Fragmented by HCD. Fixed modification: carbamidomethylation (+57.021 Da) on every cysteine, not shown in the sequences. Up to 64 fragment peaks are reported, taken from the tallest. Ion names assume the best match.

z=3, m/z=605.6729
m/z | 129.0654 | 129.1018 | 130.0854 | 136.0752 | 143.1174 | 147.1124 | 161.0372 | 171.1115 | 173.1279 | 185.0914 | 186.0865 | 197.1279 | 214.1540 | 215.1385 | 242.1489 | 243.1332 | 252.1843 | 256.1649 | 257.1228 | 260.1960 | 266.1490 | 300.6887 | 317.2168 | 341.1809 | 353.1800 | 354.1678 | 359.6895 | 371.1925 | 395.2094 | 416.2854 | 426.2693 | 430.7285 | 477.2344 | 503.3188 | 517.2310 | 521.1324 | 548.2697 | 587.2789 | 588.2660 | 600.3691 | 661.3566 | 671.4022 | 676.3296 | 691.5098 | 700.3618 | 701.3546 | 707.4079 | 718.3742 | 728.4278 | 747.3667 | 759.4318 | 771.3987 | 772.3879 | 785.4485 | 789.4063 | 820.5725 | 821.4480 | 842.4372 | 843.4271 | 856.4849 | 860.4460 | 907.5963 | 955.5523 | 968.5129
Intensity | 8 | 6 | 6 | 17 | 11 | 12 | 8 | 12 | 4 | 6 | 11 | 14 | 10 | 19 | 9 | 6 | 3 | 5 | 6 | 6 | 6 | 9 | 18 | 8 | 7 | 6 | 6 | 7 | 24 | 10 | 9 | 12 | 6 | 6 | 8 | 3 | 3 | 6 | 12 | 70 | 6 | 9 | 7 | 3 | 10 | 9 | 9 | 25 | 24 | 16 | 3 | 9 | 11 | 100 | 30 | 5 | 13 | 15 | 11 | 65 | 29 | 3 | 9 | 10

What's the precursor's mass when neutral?
1813.997 Da. Working: subtract the proton mass 1.00728 from the m/z, then multiply by 3.

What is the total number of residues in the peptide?
19 amino acid residues.

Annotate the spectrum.
147.1124 is y_1 +K; 260.1960 is y_2 +I; 317.2168 is y_3 +G; 416.2854 is y_4 +V; 503.3188 is y_5 +S; 600.3691 is y_6 +P; 300.6887 is y_6²⁺; 671.4022 is y_7 +A; 728.4278 is y_8 +G; 785.4485 is y_9 +G; 856.4849 is y_10 +A; 955.5523 is y_11 +V; 242.1489 is b_2 +QI; 371.1925 is b_3 +E; 718.3742 is b_6 +YAL; 789.4063 is b_7 +A; 860.4460 is b_8 +A; 129.1018 is y_1-H2O; 130.0854 is y_1-NH3; 353.1800 is b_3-H2O; 354.1678 is b_3-NH3; 517.2310 is b_4-NH3; 587.2789 is b_5-H2O; 588.2660 is b_5-NH3; 700.3618 is b_6-H2O; 701.3546 is b_6-NH3; 771.3987 is b_7-H2O; 772.3879 is b_7-NH3; 842.4372 is b_8-H2O; 843.4271 is b_8-NH3; 214.1540 is a_2; 129.0654 is internal-AG; 143.1174 is internal-AV-CO; 171.1115 is internal-AV; 185.0914 is internal-PS; 186.0865 is internal-AGG; 256.1649 is internal-ALA; 257.1228 is internal-AGGA; 341.1809 is internal-PSVG; 477.2344 is internal-IEYA; 136.0752 is Y immonium

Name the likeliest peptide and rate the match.
#1 QIEYALAAVAGGAPSVGIK (confidence 99%)
Likely interfering peptide: ELFNATQFIK, charge 2, m/z 605.82; its peaks: 243.1332 is b_2; 676.3296 is b_6; 707.4079 is y_6; 821.4480 is y_7; 968.5129 is y_8